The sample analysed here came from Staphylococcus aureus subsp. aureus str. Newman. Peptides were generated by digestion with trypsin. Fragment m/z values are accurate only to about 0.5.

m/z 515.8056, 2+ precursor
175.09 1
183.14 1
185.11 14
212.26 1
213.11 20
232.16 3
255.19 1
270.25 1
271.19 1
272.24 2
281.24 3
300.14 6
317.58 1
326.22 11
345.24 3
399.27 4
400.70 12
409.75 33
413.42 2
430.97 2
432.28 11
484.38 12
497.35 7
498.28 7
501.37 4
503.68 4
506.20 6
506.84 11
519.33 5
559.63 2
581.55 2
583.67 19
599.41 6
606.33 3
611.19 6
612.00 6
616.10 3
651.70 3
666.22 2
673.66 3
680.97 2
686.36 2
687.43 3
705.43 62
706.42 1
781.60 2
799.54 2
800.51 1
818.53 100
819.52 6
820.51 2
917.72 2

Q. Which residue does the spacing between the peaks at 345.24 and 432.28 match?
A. A gap of 87.04 fits serine (S), residue mass 87.03.

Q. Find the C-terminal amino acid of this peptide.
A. Arginine (R)

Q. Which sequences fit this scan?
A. LVLWSSLGR
Assignment confidence: 99%
Other possibilities: none close

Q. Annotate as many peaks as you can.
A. 232.16 y(2) | 345.24 y(3) | 432.28 y(4) | 519.33 y(5) | 705.43 y(6) | 818.53 y(7) | 409.75 y(7)++ | 213.11 b(2) | 326.22 b(3) | 599.41 b(5) | 799.54 b(7) | 501.37 y(5)-H2O | 687.43 y(6)-H2O | 400.70 y(7)-H2O++ | 185.11 a(2) | 484.38 a(4) | 506.84 precursor-H2O++ | 706.42 y(6) iso1 | 819.52 y(7) iso1

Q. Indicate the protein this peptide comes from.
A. 6-phosphogluconate dehydrogenase, decarboxylating (NWMN_2201, A0A0H3KID5), residues 306 to 314.

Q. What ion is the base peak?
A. Peak at m/z 818.53, assigned y(7): the last 7 residues (LWSSLGR), charge 1+.

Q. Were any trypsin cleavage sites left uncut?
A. Missed sites: 0.